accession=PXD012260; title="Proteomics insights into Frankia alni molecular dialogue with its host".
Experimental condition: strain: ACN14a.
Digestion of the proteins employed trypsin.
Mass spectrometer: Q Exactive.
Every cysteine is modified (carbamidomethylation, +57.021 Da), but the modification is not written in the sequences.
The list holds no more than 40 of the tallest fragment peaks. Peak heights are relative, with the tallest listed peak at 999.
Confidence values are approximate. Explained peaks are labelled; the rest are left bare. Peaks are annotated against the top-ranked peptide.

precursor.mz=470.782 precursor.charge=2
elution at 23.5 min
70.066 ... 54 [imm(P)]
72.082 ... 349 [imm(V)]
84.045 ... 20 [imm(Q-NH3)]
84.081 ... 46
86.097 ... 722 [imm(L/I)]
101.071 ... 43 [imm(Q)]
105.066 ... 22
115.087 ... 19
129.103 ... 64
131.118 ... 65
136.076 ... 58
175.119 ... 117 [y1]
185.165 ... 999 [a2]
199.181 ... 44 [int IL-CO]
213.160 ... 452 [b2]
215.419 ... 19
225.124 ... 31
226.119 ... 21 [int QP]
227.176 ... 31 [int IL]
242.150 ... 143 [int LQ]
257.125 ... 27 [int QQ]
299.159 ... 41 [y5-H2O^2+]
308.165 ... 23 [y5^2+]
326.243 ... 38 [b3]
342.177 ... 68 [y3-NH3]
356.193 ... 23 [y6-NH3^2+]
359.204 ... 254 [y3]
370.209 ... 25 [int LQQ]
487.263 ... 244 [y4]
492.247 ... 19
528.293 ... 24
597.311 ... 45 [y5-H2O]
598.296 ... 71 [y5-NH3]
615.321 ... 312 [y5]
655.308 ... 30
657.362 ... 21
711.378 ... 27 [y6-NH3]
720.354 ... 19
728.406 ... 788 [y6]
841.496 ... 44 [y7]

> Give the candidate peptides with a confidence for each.
VILQQPSR 0.99